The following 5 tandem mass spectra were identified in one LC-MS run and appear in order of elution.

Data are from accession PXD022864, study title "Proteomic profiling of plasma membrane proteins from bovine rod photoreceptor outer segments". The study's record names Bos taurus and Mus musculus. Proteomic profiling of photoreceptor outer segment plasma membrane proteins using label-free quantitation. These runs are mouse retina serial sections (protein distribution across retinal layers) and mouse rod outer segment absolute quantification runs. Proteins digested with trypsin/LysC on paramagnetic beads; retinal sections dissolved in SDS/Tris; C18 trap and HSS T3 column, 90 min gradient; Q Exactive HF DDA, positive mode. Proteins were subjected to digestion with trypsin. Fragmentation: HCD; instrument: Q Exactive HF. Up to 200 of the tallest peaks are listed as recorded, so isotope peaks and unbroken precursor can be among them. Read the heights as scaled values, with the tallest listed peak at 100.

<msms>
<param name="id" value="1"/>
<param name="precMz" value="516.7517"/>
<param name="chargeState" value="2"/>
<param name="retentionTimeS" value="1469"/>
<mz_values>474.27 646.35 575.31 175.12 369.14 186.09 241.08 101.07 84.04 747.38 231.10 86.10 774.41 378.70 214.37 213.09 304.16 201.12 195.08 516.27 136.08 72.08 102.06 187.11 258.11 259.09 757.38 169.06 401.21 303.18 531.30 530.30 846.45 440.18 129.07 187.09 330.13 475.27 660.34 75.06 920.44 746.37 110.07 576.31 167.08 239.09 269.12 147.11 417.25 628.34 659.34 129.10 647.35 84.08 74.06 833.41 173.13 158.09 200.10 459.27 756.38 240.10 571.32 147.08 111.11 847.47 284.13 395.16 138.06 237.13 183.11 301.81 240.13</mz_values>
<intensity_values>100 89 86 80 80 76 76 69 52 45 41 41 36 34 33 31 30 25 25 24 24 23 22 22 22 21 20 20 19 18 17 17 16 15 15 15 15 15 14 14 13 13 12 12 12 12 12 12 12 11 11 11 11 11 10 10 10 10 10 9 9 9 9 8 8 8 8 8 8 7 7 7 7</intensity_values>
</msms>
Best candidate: EEQATGLER [near certain]
Peaks accounted for: y1 (175.12), y2 (304.16), y3 (417.25), y4 (474.27), y5 (575.31), y6 (646.35), y7 (774.41), b2 (259.09), y1-17 (158.09), y6-18 (628.34), y7-17 (757.38), y7-18^2 (378.70), b2-18 (241.08), b3-18 (369.14), b4-18 (440.18), a1 (102.06), a2 (231.10), int(QA) (200.10), int(EQ-18) (240.10), int(EQ) (258.11), imm. T (74.06), imm. E-18 (84.04), imm. L/I (86.10), imm. Q (101.07), y4 M+1 (475.27), y5 M+1 (576.31), y6 M+1 (647.35)

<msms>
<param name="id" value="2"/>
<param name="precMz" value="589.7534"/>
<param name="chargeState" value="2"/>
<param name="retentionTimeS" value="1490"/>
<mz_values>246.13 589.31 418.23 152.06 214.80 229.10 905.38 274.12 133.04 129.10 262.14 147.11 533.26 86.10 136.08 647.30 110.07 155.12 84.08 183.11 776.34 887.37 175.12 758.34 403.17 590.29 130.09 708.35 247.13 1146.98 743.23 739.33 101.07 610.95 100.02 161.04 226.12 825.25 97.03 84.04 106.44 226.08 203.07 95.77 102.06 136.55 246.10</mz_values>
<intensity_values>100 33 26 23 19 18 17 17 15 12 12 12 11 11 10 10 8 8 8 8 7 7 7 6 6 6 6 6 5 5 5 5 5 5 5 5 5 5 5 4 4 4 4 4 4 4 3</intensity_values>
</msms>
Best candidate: C[Carbamidomethyl]LEENN[Deamidated]GVDK [very likely] / C[Carbamidomethyl]IEENN[Deamidated]GVDK [long shot]
Leucine and isoleucine cannot be told apart here.
Peaks accounted for for the first candidate: y1 (147.11), y2 (262.14), y4 (418.23), y5 (533.26), y6 (647.30), y7 (776.34), y8 (905.38), b2 (274.12), b3 (403.17), y1-18 (129.10), y1-17 (130.09), y7-18 (758.34), y8-18 (887.37), a1 (133.04), a2 (246.13), imm. E-18 (84.04), imm. K-17 (84.08), imm. L/I (86.10), imm. E (102.06), a2 M+1 (247.13)

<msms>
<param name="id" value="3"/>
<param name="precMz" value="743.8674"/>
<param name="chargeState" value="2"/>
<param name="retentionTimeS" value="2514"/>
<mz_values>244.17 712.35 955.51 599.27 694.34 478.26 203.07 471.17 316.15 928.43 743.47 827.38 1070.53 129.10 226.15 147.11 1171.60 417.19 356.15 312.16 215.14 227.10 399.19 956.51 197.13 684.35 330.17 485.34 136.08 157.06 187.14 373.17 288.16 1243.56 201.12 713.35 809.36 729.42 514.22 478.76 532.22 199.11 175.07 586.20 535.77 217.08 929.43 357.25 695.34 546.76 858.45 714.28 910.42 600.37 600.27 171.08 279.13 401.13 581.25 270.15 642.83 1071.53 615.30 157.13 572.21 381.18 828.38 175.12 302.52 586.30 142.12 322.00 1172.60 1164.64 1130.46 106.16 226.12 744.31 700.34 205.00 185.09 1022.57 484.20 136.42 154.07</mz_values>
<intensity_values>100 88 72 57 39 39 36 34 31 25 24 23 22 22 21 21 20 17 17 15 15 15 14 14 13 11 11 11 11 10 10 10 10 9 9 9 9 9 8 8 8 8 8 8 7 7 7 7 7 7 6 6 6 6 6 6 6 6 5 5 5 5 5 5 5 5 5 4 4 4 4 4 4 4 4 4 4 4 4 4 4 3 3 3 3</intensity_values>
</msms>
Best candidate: SDITDPEEDKIPK [near certain]
Peaks accounted for: y1 (147.11), y2 (244.17), y3 (357.25), y4 (485.34), y5 (600.37), y6 (729.42), y7 (858.45), y8 (955.51), y8^2 (478.26), y9 (1070.53), y9^2 (535.77), y10 (1171.60), y10^2 (586.30), y11^2 (642.83), y12^2 (700.34), b2 (203.07), b3 (316.15), b4 (417.19), b5 (532.22), b11 (1243.56), y1-18 (129.10), y2-18 (226.15), b4-18 (399.19), b5-18 (514.22), a2 (175.07), a3 (288.16), int(IT-28) (187.14), int(IT-18) (197.13), int(PE-28) (199.11), int(IT) (215.14), int(TD) (217.08), int(PE) (227.10), int(DIT-18) (312.16), int(DIT) (330.17), int(PEE) (356.15), int(EDK) (373.17), int(DPEE) (471.17), int(PEEDK) (599.27), int(PEEDKI) (712.35), y8^2 M+1 (478.76), int(PEEDK) M+1 (600.27), int(PEEDKI) M+1 (713.35), y8 M+1 (956.51), y9 M+1 (1071.53), y10 M+1 (1172.60)

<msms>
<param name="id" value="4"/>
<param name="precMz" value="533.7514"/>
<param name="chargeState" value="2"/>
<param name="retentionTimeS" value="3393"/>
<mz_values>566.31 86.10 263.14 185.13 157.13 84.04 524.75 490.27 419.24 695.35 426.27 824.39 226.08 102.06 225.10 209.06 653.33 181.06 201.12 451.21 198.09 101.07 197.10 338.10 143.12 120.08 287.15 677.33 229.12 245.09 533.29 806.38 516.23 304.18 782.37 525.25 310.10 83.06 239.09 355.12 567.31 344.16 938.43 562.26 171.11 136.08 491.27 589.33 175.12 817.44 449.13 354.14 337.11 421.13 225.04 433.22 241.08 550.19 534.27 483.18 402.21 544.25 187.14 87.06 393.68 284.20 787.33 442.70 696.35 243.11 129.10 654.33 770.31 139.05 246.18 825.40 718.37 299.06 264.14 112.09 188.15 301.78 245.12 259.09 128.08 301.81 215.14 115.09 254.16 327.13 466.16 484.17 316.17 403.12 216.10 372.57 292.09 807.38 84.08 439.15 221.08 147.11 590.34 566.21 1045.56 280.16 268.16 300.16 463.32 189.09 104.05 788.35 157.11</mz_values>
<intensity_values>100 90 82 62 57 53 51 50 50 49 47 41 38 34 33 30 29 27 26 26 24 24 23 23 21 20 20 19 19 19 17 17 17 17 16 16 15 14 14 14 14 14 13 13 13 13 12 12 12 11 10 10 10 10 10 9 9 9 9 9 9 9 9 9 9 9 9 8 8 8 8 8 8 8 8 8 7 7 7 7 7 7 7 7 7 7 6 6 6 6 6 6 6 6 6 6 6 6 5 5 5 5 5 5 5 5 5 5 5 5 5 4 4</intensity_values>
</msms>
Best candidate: QNEEFRPF [near certain]
Peaks accounted for: y2 (263.14), y3 (419.24), y4 (566.31), y5 (695.35), y6 (824.39), y7 (938.43), b2 (243.11), b7^2 (451.21), y3-17 (402.21), y5-18 (677.33), y6-18 (806.38), b2-18 (225.10), b2-17 (226.08), b3-18 (354.14), b3-17 (355.12), b4-18 (483.18), b4-17 (484.17), b6-17 (787.33), b6-18^2 (393.68), b7-17^2 (442.70), a1 (101.07), p-18^2 (524.75), int(EFR) (433.22), int(EEFR) (562.26), imm. E-18 (84.04), imm. N (87.06), imm. E (102.06), imm. R-17 (112.09), imm. F (120.08), y2 M+1 (264.14), p-18^2 M+1 (525.25), y4 M+1 (567.31), y5 M+1 (696.35), y6-18 M+1 (807.38), y6 M+1 (825.40)

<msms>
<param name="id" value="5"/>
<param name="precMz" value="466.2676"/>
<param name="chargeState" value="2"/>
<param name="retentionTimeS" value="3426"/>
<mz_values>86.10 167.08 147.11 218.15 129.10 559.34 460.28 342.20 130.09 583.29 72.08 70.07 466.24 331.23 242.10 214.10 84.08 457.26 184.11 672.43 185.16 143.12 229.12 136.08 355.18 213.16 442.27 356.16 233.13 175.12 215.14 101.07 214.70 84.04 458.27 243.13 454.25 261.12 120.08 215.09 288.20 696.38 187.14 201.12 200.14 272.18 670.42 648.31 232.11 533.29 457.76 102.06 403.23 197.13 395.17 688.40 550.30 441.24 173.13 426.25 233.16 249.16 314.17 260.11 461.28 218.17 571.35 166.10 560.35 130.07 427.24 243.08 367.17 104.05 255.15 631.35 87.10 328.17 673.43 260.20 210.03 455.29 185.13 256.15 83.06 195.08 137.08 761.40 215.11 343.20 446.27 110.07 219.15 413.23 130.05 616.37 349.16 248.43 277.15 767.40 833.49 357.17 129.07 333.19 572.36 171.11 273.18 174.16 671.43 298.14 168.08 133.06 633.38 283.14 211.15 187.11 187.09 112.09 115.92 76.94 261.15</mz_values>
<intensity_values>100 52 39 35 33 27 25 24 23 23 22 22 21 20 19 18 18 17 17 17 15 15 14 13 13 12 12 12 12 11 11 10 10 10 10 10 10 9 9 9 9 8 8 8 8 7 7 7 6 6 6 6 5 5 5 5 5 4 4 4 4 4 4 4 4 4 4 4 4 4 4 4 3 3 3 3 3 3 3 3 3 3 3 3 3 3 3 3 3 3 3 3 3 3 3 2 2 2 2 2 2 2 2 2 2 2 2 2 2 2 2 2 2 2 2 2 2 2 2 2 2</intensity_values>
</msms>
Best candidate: QMLVELAK [near certain]
Peaks accounted for: y1 (147.11), y2 (218.15), y3 (331.23), y4 (460.28), y5 (559.34), y6 (672.43), b2 (260.11), y1-18 (129.10), y1-17 (130.09), y2-18 (200.14), y2-17 (201.12), y4-18 (442.27), b2-18 (242.10), b2-17 (243.08), b3-18 (355.18), b3-17 (356.16), b4-18 (454.25), b5-18 (583.29), b6-18 (696.38), b7-18 (767.40), a1 (101.07), a2 (232.11), p-18^2 (457.26), int(LA) (185.13), int(LV-28) (185.16), int(LV) (213.16), int(EL-28) (215.14), int(VE) (229.12), int(EL) (243.13), int(ELA) (314.17), int(LVE) (342.20), int(LVEL) (455.29), imm. V (72.08), imm. E-18 (84.04), imm. K-17 (84.08), imm. L/I (86.10), imm. E (102.06), imm. M (104.05), imm. L/I M+1 (87.10), y2 M+1 (219.15), int(LVE) M+1 (343.20), b3-17 M+1 (357.17), p-18^2 M+1 (457.76), y4 M+1 (461.28), y5 M+1 (560.35), y6 M+1 (673.43)